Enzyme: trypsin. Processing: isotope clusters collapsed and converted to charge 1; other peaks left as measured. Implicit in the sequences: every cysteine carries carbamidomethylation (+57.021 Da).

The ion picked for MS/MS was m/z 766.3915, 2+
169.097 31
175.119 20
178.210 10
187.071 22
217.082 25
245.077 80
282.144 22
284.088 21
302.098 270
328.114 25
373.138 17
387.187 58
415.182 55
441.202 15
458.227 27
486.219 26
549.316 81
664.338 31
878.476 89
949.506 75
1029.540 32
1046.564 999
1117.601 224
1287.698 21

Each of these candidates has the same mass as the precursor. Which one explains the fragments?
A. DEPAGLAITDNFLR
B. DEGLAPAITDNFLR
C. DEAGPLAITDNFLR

Best fit: B
Tally of matched b and y ions: 7 for A, 12 for B and 8 for C.

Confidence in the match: 99%
Assignments: 175.119: y1+; 549.316: y4+; 664.338: y5+; 878.476: y7+; 949.506: y8+; 1046.564: y9+; 1117.601: y10+; 1287.698: y12+; 245.077: b2+; 302.098: b3+; 415.182: b4+; 486.219: b5+; 1029.540: y9-NH3+; 284.088: b3-H2O+; 217.082: a2+; 387.187: a4+; 458.227: a5+; 169.097: int(AP); 187.071: int(EG)